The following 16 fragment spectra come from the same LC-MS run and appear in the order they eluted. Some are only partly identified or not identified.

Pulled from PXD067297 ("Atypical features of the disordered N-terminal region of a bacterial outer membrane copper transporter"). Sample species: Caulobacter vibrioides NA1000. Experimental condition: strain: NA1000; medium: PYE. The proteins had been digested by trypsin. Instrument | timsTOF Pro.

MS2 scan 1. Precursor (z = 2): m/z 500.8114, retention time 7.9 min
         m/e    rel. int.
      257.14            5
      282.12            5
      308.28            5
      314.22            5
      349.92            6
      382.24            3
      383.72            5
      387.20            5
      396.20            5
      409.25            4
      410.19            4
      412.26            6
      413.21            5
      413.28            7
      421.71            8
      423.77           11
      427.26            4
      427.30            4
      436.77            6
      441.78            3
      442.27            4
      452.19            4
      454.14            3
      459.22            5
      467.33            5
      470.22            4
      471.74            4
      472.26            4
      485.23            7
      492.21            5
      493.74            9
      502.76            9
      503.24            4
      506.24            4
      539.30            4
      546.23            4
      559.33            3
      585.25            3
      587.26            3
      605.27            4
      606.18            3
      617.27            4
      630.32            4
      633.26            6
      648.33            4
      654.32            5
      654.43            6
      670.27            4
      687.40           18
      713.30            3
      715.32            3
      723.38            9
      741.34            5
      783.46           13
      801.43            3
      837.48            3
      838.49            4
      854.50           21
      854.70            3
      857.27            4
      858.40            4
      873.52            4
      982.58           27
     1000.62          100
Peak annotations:
559.33: y5
687.40: y6
436.77: y7++
314.22: b2
442.27: b3
654.43: b5
783.46: b6
854.50: b7
383.72: b6-NH3++
837.48: b7-NH3
Matches:
* KK(+57.02)QLVEAK (confidence 40%)
* K(+57.02)KQLVEAK (confidence 5%)
Neutral mass: 999.608 Da

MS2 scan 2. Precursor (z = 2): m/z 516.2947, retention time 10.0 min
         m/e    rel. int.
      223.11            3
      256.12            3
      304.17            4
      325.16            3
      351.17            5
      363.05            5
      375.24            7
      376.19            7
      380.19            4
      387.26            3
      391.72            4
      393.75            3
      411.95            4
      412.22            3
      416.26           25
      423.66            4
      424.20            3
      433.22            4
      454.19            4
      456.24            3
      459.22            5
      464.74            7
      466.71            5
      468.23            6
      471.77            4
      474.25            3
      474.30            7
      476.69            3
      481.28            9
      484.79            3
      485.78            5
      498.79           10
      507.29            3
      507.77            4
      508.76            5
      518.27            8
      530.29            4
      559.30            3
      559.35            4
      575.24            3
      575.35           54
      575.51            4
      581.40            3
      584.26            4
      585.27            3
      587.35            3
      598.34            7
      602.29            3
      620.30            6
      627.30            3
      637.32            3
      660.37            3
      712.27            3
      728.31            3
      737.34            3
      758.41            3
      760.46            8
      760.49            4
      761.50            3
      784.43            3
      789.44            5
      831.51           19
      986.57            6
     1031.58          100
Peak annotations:
375.24: y3
474.30: y4
575.35: y5
760.46: y6
831.51: y7
416.26: y7++
758.41: b7
471.77: y8-H2O++
507.29: parent-H2O++
1031.58: parent
Matches:
* AEAK(+57.02)TVTVR (confidence 75%)
Neutral mass: 1030.575 Da

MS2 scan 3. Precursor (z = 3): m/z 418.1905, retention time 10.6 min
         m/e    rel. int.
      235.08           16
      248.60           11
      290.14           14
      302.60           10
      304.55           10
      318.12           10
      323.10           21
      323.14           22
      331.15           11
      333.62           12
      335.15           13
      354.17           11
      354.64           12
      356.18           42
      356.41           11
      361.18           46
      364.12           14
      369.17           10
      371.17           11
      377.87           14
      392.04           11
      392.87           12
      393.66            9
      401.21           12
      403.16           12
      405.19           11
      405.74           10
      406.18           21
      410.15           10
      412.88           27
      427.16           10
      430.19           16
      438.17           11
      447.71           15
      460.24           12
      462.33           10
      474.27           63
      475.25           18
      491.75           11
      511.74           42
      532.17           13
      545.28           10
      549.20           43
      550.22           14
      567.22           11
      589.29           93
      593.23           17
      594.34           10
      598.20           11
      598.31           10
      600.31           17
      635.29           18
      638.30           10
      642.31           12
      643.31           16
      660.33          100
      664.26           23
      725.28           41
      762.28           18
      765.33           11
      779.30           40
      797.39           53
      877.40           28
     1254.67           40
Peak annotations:
290.14: y2
361.18: y3
474.27: y4
589.29: y5
660.33: y6
797.39: y7
511.74: y9++
593.23: b5
664.26: b6
779.30: b7
642.31: y6-H2O
643.31: y6-NH3
447.71: y8-NH3++
762.28: b7-NH3
323.14: int. NHA
438.17: int. NHAD
Matches:
* ETE(-18.01)NHADLADR (confidence 65%)
* ET(-18.01)ENHADLADR (confidence 10%)
* E(-18.01)TENHADLADR (confidence 5%)
Source protein: RNA polymerase-binding transcription factor DksA (dksA, B8H0C0); Neutral mass: 1251.550 Da

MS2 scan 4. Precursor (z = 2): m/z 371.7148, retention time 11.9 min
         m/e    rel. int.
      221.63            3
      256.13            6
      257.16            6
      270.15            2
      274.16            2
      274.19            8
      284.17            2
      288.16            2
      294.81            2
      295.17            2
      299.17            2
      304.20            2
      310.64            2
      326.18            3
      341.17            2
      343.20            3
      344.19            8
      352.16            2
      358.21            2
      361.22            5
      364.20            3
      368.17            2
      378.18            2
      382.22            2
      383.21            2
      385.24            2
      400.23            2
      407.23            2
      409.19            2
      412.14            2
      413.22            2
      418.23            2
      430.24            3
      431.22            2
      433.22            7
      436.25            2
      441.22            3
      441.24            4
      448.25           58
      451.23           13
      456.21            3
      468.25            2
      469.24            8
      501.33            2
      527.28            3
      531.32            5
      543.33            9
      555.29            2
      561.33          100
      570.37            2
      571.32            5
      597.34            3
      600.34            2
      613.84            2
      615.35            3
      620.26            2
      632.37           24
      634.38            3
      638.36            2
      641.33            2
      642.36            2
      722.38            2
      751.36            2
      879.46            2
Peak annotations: no ion series assigned
Matches: no peptide assigned
Neutral mass: 741.415 Da

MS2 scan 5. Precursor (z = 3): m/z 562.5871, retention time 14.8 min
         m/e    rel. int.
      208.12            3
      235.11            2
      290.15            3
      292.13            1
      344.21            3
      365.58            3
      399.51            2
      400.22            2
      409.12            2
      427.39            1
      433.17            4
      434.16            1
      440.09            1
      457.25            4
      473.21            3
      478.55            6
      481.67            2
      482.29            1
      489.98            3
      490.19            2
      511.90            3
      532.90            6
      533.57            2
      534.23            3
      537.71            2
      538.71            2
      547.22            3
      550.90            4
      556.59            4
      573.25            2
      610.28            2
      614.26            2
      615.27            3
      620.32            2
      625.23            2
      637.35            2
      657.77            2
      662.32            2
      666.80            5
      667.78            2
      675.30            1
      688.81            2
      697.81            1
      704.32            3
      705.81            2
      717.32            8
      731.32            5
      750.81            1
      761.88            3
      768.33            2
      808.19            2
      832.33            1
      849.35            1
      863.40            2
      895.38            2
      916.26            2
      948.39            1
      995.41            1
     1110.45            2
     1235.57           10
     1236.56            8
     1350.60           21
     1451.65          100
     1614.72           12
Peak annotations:
457.25: y4
620.32: y5
863.40: y7
1235.57: y10
1350.60: y11
1451.65: y12
1614.72: y13
235.11: b2
615.27: b10++
666.80: y11-H2O++
433.17: b4-H2O
556.59: parent-H2O+++
Matches:
* AYTDTDRENYNPAR (confidence 95%)
Mods: none; Precursor mass error: -2.8 ppm; Backbone bonds with an ion: 7 of 13; Source protein: Vitamin B12 receptor (CCNA_01826, A0A0H3C7I0); Neutral mass: 1684.739 Da; Peptide ends: one end was not made by the enzyme; Stretches of unproven order: T5-R7, E8-N9, N11-R14

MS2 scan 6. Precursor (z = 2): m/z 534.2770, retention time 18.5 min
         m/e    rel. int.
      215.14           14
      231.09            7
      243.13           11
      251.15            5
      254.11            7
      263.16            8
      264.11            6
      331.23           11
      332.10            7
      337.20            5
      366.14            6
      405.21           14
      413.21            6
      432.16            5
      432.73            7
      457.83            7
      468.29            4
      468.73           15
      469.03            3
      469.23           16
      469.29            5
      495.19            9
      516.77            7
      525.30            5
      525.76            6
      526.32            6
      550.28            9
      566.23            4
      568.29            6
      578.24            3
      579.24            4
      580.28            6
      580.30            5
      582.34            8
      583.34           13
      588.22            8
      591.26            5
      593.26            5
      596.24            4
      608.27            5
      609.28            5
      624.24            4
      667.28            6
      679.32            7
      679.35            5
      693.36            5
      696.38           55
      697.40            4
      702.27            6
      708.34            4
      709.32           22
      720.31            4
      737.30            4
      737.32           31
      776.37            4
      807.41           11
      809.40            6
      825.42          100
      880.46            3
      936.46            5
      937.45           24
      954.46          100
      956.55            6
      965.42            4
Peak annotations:
331.23: y3
468.29: y4
263.16: y5++
582.34: y6
696.38: y7
825.42: y8
413.21: y8++
954.46: y9
243.13: b2
737.32: b7
679.35: y7-NH3
807.41: y8-H2O
936.46: y9-H2O
937.45: y9-NH3
468.73: y9-H2O++
215.14: a2
709.32: a7
525.76: parent-NH3++
251.15: int. HI
469.23: y9-H2O++ isotope
Matches:
* IEENGGHIAK (confidence 99%)
Mods: none; Precursor mass error: -1.2 ppm; Backbone bonds with an ion: 7 of 9; Source protein: Small ribosomal subunit protein bS6 (rpsF, B8GVN6); Neutral mass: 1066.539 Da; Peptide ends: one end was not made by the enzyme; Stretches of unproven order: I8-K10

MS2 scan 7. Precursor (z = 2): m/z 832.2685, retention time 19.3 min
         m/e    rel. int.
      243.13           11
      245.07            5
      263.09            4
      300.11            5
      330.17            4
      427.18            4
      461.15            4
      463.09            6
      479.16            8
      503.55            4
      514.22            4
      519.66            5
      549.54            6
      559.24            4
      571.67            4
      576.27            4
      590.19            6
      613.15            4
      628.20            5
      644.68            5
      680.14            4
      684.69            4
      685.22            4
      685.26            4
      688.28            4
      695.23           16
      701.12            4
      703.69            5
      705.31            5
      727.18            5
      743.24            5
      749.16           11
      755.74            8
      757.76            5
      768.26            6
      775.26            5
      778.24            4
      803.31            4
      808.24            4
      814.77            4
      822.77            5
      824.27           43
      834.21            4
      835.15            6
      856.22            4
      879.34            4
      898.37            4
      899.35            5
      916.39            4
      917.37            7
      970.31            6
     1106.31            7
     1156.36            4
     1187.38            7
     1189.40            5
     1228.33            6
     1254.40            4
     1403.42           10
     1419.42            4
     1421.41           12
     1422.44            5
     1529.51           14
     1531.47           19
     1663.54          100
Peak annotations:
263.09: y2
479.16: y4
1421.41: y12
243.13: b2
330.17: b3
559.24: b5
688.28: b6
803.31: b7
916.39: b8
245.07: y2-H2O
461.15: y4-H2O
1403.42: y12-H2O
427.18: b4-H2O
898.37: b8-H2O
899.35: b8-NH3
1254.40: b11-H2O
Matches:
* LESDNEDLSESEED with an iron(III) ion in place of three protons (+52.911 Da); the site is not settled (confidence 90%)
Source protein: Ribosome maturation factor RimP (rimP, B8GX01); Neutral mass: 1662.522 Da

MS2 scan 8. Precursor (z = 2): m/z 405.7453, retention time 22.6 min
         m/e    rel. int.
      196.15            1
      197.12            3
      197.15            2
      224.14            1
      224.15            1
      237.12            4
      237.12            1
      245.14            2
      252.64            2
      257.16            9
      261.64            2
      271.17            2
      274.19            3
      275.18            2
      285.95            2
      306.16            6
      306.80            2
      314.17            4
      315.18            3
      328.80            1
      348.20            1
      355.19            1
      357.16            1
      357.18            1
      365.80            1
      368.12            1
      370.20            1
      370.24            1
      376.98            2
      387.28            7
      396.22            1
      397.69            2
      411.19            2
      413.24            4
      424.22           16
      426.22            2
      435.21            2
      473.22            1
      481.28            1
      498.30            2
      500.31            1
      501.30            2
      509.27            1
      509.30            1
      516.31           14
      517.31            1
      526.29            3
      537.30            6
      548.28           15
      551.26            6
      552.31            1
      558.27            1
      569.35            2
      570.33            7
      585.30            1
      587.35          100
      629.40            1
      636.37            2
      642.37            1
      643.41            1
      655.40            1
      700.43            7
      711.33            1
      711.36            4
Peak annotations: no ion series assigned
Matches: none found
Neutral mass: 809.476 Da

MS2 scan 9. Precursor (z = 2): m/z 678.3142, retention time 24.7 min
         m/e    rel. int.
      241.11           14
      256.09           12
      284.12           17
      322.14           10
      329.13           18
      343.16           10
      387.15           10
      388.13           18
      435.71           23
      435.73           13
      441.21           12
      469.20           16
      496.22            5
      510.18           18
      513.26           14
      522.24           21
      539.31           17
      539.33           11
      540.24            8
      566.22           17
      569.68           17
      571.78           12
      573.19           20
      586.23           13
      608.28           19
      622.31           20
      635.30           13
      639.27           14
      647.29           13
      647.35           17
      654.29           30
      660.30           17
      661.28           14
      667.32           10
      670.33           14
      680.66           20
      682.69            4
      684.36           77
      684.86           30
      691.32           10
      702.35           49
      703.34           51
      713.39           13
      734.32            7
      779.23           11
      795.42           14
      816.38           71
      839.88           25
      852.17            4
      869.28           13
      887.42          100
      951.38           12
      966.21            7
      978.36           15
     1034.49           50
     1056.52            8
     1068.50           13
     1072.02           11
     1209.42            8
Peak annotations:
702.35: y6
816.38: y7
887.42: y8
1034.49: y9
322.14: b3
469.20: b4
540.24: b5
654.29: b6
343.16: y6-NH3++
522.24: b5-H2O
734.32: b7-NH3
441.21: a4
496.22: int. YFAN
Matches:
* SAYFANPEETAR (confidence 80%)
Neutral mass: 1354.614 Da

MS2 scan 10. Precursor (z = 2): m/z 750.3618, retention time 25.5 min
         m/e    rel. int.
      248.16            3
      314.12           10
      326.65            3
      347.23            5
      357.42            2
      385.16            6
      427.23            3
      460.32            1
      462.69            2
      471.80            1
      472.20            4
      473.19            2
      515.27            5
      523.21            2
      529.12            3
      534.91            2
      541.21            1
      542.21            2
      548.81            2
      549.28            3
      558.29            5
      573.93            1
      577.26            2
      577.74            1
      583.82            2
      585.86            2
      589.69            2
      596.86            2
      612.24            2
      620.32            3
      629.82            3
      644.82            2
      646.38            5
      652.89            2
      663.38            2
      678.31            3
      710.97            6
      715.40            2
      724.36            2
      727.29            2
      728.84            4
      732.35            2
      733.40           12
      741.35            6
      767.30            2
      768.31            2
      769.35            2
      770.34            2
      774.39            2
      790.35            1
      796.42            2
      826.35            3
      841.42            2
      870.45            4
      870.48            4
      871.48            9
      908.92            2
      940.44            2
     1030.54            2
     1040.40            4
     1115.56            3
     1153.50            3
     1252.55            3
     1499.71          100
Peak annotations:
248.16: y2
347.23: y3
460.32: y4
646.38: y6
733.40: y7
870.48: y8
1115.56: y11
558.29: y11++
314.12: b3
385.16: b4
767.30: b8
1040.40: b11
1153.50: b12
577.26: b12++
1252.55: b13
715.40: y7-H2O
427.23: y8-NH3++
549.28: y11-H2O++
620.32: y13-H2O++
541.21: b6-H2O
612.24: b7-H2O
741.35: parent-H2O++
1499.71: parent
Matches:
* C(+39.99)VAASSAHSGELVTK (confidence 70%)
Neutral mass: 1498.709 Da

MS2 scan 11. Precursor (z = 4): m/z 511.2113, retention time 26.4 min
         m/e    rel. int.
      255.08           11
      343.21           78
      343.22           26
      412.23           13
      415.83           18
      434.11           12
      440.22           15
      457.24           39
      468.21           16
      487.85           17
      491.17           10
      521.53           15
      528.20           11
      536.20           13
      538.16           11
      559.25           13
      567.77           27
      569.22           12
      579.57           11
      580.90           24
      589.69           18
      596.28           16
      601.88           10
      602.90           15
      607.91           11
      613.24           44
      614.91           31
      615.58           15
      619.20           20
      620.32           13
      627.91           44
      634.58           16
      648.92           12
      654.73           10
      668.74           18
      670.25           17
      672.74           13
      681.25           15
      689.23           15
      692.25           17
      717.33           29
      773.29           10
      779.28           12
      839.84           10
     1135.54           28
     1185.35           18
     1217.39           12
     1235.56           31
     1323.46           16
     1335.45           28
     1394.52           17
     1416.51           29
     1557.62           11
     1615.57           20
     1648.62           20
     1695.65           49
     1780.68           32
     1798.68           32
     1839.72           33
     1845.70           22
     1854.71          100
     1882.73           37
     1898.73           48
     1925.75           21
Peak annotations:
343.21: y3
457.24: y4
620.32: y5
567.77: y9++
1235.56: y10
654.73: b11++
440.22: y4-NH3
717.33: y6-NH3
559.25: y9-NH3++
1925.75: y16-NH3
Matches:
* VGFAYTDTDRENYNPAR + an iron(III) ion in place of three protons (+52.911 Da) (site open) (confidence 40%)
Neutral mass: 2040.816 Da

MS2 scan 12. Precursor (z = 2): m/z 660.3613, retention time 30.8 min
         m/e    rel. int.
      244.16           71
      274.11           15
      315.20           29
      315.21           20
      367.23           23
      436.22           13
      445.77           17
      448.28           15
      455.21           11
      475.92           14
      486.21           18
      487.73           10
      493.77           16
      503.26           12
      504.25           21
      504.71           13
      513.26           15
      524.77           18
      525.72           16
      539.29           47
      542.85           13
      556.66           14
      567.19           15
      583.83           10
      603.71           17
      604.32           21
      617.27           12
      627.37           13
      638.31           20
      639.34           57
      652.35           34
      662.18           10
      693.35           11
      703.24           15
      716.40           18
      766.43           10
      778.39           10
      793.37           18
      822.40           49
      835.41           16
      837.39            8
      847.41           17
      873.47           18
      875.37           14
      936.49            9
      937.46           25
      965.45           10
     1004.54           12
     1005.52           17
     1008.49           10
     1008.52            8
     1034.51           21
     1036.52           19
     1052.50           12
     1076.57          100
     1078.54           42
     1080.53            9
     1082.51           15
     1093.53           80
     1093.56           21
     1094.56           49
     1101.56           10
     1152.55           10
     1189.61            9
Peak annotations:
244.16: y2
315.20: y3
693.35: y7
822.40: y8
1036.52: y10
1093.56: y11
627.37: b6
778.39: b7
835.41: b8
1005.52: b10
1076.57: b11
1189.61: y12-NH3
367.23: b4-H2O
Matches:
* IIGTIEEGVAAPK, carrying a sodium ion in place of a proton (+21.982 Da) at an undetermined site (confidence 90%)
Source protein: Transcription termination/antitermination protein NusG (nusG, A0A0H3CCY8); Neutral mass: 1318.708 Da

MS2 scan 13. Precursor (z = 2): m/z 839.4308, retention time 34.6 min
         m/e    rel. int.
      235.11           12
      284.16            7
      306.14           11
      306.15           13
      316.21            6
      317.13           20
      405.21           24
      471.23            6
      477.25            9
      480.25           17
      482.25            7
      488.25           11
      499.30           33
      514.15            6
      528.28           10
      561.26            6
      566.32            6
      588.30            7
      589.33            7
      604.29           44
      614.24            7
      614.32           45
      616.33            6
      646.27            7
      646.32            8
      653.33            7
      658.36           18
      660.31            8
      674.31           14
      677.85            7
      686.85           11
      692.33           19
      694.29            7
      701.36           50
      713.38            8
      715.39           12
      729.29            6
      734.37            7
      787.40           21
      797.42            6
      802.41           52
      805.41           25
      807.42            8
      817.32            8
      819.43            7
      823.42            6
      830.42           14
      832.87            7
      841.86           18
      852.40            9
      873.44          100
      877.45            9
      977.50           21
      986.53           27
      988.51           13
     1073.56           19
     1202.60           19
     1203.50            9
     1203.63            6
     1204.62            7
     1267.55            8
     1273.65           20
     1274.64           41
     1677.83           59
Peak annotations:
499.30: y5
614.32: y6
701.36: y7
802.41: y8
873.44: y9
986.53: y10
1073.56: y11
1202.60: y12
1273.65: y13
686.85: y14++
235.11: b2
306.14: b3
405.21: b4
692.33: b7
805.41: b8
977.50: b10
528.28: y11-H2O++
677.85: y14-H2O++
713.38: y15-H2O++
674.31: b7-H2O
787.40: b8-H2O
830.42: parent-H2O++
Matches:
* AYAVAESLATSN(+0.98)GPIGR (confidence 99%)
Mods: deamidation on N12; Precursor mass error: +6.0 ppm; Backbone bonds with an ion: 11 of 16; Source protein: N-succinylarginine dihydrolase 2 (astB2, Q9A7W1); Neutral mass: 1676.847 Da; Stretches of unproven order: A1-Y2, G13-R17

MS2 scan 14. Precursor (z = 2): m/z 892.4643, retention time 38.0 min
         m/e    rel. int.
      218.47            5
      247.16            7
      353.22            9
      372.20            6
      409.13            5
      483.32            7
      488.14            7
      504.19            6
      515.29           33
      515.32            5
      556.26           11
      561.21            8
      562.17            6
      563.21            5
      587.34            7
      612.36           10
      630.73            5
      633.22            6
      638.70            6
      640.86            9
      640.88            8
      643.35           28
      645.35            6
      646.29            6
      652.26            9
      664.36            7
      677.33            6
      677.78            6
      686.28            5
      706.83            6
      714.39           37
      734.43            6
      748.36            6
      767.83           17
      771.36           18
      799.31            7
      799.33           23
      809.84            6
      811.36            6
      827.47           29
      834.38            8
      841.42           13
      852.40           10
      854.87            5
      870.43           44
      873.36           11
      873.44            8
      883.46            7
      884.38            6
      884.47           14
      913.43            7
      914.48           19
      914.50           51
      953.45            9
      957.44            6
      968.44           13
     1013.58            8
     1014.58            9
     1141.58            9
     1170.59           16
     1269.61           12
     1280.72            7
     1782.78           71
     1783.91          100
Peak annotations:
515.29: y5
643.35: y7
714.39: y8
827.47: y9
914.50: y10
1013.58: y11
612.36: y13++
1280.72: y14
640.88: y14++
504.19: b5
561.21: b6
771.36: b8
870.43: b9
957.44: b10
1141.58: b12
1269.61: b14
852.40: b9-H2O
883.46: parent-H2O++
1783.91: parent
1014.58: y11 isotope
Matches:
* STEADGPLVSLAGAPATAR (confidence 90%)
Mods: none; Precursor mass error: +1.6 ppm; Backbone bonds with an ion: 8 of 18; Source protein: Xanthine dehydrogenase accessory protein XdhC (CCNA_02700, A0A0H3C9S7); Neutral mass: 1782.914 Da; Peptide ends: one end was not made by the enzyme; Stretches of unproven order: S1-D5, P7-L8, G13-A14, P15-R19

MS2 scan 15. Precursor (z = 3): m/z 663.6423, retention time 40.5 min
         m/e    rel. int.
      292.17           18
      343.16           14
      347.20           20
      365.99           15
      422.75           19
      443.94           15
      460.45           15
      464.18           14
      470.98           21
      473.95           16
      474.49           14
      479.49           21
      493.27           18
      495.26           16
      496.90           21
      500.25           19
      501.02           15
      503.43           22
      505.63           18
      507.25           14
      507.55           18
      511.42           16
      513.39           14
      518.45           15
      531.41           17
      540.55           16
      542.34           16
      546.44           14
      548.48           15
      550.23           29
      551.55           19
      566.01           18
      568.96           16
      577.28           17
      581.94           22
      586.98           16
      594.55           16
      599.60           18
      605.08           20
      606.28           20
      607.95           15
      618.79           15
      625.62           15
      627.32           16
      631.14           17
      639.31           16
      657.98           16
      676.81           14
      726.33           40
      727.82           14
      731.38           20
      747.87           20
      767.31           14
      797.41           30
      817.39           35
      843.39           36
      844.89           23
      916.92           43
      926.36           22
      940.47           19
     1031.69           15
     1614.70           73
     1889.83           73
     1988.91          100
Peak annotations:
726.33: y12++
1614.70: y13
843.39: y14++
916.92: y15++
1889.83: y16
639.31: b6
1988.91: parent
Matches:
* VGFAYTDTDRENYNPAR (confidence 55%)
Neutral mass: 1987.905 Da

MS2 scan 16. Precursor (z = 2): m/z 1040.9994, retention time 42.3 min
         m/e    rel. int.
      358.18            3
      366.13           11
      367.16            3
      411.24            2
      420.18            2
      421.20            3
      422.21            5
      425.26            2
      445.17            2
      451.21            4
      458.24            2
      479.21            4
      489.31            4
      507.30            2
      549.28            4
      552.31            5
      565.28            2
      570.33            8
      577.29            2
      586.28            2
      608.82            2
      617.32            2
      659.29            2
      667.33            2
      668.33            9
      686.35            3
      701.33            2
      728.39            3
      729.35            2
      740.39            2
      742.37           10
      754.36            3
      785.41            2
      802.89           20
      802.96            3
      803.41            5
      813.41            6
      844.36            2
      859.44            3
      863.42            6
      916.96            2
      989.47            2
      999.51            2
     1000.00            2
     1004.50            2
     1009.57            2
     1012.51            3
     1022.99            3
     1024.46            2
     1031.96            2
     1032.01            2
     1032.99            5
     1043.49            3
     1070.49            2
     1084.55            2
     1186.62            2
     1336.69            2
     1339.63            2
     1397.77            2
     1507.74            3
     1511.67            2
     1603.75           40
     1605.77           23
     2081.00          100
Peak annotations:
668.33: y6
999.51: y9
1339.63: y13
1511.67: y15
863.42: y17++
570.33: b6
742.37: b8
813.41: b9
552.31: b6-H2O
667.33: b7-H2O
785.41: a9
1032.01: parent-H2O++
2081.00: parent
Matches:
* AGQVTLN(+0.98)GAGPDLM(+15.99)APFGGYK (confidence 55%)
Neutral mass: 2079.984 Da